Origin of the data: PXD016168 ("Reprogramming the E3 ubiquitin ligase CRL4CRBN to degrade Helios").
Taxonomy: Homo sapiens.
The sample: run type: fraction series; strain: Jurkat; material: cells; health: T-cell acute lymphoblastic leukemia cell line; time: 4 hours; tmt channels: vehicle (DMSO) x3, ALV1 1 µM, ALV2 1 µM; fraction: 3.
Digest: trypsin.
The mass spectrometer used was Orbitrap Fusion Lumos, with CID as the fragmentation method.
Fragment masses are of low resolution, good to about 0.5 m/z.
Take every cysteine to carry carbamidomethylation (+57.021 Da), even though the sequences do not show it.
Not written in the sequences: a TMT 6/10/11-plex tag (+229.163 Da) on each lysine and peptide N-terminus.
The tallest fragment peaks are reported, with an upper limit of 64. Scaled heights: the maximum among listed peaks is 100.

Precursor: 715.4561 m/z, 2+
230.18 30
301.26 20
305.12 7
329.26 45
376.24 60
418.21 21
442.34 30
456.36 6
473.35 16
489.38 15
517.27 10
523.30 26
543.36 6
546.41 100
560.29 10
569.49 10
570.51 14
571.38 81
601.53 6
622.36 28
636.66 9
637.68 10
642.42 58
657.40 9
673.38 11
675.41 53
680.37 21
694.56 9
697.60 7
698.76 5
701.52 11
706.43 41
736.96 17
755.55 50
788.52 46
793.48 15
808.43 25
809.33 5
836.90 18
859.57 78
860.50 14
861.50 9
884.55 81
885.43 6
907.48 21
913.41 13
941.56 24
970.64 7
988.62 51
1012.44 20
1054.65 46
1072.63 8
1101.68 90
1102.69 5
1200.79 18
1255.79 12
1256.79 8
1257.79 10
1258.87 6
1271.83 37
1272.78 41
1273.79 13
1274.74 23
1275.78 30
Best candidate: VLAEVEALK
ID confidence: fair
Close rivals: VLEAVEALK (speculative)
Observed mass: 1428.898 Da
Peak annotations, assuming the first:
| m/z | ion |
|---|---|
| 301.26 | a1+ |
| 329.26 | b1+ |
| 376.24 | y1+ |
| 442.34 | b2+ |
| 489.38 | y2+ |
| 543.36 | y3-NH3+ |
| 560.29 | y3+ |
| 642.42 | b4+ |
| 706.43 | parent-H2O++ |
| 788.52 | y5+ |
| 941.56 | b7+ |
| 970.64 | y7-H2O+ |
| 988.62 | y7+ |
| 1054.65 | b8+ |
| 1101.68 | y8+ |
| 1102.69 | y8+ iso1 |